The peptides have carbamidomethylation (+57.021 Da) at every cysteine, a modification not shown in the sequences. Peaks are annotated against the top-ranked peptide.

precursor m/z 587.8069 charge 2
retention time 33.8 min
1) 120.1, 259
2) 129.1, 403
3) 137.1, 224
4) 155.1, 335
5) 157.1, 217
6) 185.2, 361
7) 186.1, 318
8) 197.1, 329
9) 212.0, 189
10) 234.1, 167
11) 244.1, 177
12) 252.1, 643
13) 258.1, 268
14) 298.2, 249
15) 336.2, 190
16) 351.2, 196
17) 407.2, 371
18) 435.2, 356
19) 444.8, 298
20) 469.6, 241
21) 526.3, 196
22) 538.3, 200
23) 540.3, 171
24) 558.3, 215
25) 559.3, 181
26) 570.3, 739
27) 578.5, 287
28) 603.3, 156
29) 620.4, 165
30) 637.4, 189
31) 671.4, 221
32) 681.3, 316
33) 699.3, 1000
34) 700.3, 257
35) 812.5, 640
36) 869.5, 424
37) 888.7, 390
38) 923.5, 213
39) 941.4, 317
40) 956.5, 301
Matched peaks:
  185.2 y1
  570.3 y5
  671.4 y6
  336.2 y6^2
  869.5 y8
  435.2 y8^2
  956.5 y9
  120.1 Imm-F
Proposed sequence: AFSPTTINTGR(+10.01)
Conf.: confident, 99%
Close rivals: none in contention
Modified residues: a heavy SILAC label on R11
Molecular formula: C44[13C]6H81N11[15N]4O17
Monoisotopic mass: 1173.6018 Da
Precursor error: -2.1 ppm
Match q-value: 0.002
Protein: Protein transport protein Sec61 subunit alpha isoform 2 (SEC61A2, Q9H9S3)
Position in protein: 195-205
Order not shown by the fragments: A1-F2, P4-T5, I7-G10

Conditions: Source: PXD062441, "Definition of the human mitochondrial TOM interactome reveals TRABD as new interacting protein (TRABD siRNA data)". Sample from Homo sapiens. The study maps the human mitochondrial TOM complex interactome and identifies TRABD as a new interactor. In this dataset, HEK293 cells were treated with TRABD siRNA or non-targeting siRNA, SILAC labelled, and lysates were mixed to measure the effect of TRABD knockdown on the cellular proteome, in four biological replicates with a label switch. Recorded for this sample: strain: HEK293 Flp-In T-REx; material: whole cell lysate; medium: SILAC DMEM high glucose with 10% dialyzed FBS; time: 72 h after siRNA transfection; silac mix: TRABD siRNA versus non-targeting siRNA. Protease used: trypsin. Setup: Orbitrap Ascend, HCD. Fragments were measured at unit resolution, so match them within 0.5 m/z.